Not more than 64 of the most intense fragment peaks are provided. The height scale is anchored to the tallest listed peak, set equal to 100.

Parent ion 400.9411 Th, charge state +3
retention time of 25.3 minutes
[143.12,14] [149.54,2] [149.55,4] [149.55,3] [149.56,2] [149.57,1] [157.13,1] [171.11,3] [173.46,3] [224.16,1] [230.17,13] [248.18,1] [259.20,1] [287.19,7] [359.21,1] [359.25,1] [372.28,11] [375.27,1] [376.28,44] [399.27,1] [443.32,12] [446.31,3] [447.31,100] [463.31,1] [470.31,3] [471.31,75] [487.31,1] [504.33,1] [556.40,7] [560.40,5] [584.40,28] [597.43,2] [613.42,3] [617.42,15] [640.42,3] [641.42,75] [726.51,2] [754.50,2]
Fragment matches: 447.31 = y2, 471.31 = b3, 641.42 = b5, 376.28 = y1, 584.40 = b4, 617.42 = y4, 143.12 = int(LG-CO), 230.17 = whole tag, 443.32 = a3, 372.28 = a2, 556.40 = a4, 287.19 = b1, 560.40 = y3, 613.42 = a5, 171.11 = int(LG), 726.51 = a6, 754.50 = b6, 224.16 = y2^2+, 259.20 = a1, 359.25 = y1-NH3
Ranking:
#1 (+229.16)-GLALGIAK(+229.16) (very strong, 99%)
Mods: a TMT 6/10/11-plex tag on the N-terminus and a TMT 6/10/11-plex tag on K8
Mass error: +0.6 ppm
Intensity explained: 92%
Backbone bonds with an ion: 6 of 7
Neutral mass: 1199.801 Da

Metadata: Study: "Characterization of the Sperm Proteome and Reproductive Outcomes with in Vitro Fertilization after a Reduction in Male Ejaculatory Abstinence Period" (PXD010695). Species: Homo sapiens. Sample details: material: sperm from semen; clinical group: normal. Proteins were proteolysed with trypsin. Instrument and fragmentation method: Orbitrap Fusion, HCD.